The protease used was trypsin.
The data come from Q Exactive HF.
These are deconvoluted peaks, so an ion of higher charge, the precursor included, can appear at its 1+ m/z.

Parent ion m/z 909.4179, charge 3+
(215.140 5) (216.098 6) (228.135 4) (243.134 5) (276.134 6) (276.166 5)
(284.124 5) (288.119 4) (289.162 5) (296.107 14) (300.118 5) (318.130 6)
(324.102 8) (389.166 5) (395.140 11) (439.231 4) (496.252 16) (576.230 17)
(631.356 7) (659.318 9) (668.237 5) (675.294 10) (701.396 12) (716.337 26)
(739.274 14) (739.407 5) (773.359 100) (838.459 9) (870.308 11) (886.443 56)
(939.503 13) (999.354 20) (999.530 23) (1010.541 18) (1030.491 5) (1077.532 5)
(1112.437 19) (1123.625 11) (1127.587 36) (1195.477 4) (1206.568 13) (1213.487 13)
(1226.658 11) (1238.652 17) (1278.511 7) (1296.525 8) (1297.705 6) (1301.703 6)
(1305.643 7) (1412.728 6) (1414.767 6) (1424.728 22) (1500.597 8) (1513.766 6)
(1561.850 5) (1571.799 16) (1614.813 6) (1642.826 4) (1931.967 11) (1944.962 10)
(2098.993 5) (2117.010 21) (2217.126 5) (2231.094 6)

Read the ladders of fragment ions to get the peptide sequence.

The 3+ precursor ion, m/z 909.4179, has neutral mass 2725.232 Da.

The y series goes from the C-terminus, and its starting value is water plus a proton (19.018):
y2 276.166: +257.148 = a gap consistent with E + K, or R + T
y3 439.231: +163.065 = Y
y4 496.252: +57.021 = G
y5 659.318: +163.066 = Y
y6 716.337: +57.019 = G
y7 773.359: +57.022 = G
y8 886.443: +113.084 = L/I
y9 999.530: +113.087 = L/I
y10 1127.587: +128.057 = Q
y11 1226.658: +99.071 = V
y12 1297.705: +71.047 = A
y13 1412.728: +115.023 = D
y14 1513.766: +101.038 = T
y15 1614.813: +101.047 = T
Interval from the last y ion to the full peptide (MH+): 1111.43 = an open gap

Reading the b ions from the N-terminus, with a proton (1.007) as the start:
b2 324.102: +323.095 = a gap consistent with C(+57.02) + Y
b3 395.140: +71.038 = A
b ion 668.237: +273.097 = a gap consistent with C(+57.02) + L/I, or S + W
b ion 739.274: +71.037 = A
b ion 870.308: +131.034 = M
b ion 999.354: +129.046 = E
b ion 1112.437: +113.083 = L/I
b ion 1213.487: +101.050 = T
b ion 1500.597: +287.110 = a gap consistent with T + W

What the steps support is {323.095}A{273.097}AMELTTDAVQLLGGYGY{257.148}; they leave the rest open. Read L as L or I.

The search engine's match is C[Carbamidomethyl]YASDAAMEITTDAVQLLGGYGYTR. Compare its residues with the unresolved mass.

C[Carbamidomethyl]Y accounts for the 323.095 gap (calc. 323.094).
SDA accounts for the 273.097 gap (calc. 273.096).
TR accounts for the 257.148 gap (calc. 257.149).
The peptide's calculated mass is 2725.236 Da.

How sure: 99%
Marked peaks: 215.140 (internal-IT), 228.135 (internal-VQ), 243.134 (internal-EI), 276.166 (y2), 288.119 (internal-TDA), 296.107 (a2), 300.118 (internal-TTD-H2O), 318.130 (internal-TTD), 324.102 (b2), 389.166 (internal-TTDA), 395.140 (b3), 439.231 (y3), 496.252 (y4), 659.318 (y5), 668.237 (b6), 716.337 (y6), 739.274 (b7), 773.359 (y7), 870.308 (b8), 886.443 (y8), 999.354 (b9), 999.530 (y9), 1112.437 (b10), 1127.587 (y10), 1195.477 (b11-H2O), 1213.487 (b11), 1226.658 (y11), 1296.525 (b12-H2O), 1297.705 (y12), 1412.728 (y13), 1500.597 (b14), 1513.766 (y14), 1614.813 (y15)